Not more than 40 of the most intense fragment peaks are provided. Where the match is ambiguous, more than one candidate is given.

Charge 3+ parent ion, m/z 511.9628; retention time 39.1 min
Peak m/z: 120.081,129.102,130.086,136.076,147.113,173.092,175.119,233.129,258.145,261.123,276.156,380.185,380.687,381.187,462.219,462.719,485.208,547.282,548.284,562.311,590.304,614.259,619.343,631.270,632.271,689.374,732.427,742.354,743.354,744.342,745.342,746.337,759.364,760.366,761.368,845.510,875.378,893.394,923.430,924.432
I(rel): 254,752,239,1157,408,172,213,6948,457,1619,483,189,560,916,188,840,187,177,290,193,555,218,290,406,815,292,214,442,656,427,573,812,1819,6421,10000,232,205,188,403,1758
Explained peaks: 129.102 = y(1)-H2O | 130.086 = y(1)-NH3 | 136.076 = Y immonium | 147.113 = y(1) | 562.311 = a(5) | 590.304 = b(5) | 619.343 = y(6) | 689.374 = b(6) | 732.427 = y(7) | 845.510 = y(8)
Top hit: YRGNVVIITNVASK
Confidence in the match: 0.90
Modified residues: none | Theoretical neutral mass: 1532.8675 Da | Mass error: -0.6 ppm | Backbone bonds with an ion: 5 of 13 | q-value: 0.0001 | Taxon: Dicentrarchus labrax | Neutral mass: 1532.867 Da | Stretches of unproven order: Y1-V5, T9-S13

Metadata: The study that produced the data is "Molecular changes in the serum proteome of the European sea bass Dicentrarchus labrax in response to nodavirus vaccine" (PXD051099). Sample species: Dicentrarchus labrax. Recorded for this sample: material: blood serum. Enzyme: trypsin. Instrument | Orbitrap Exploris 480.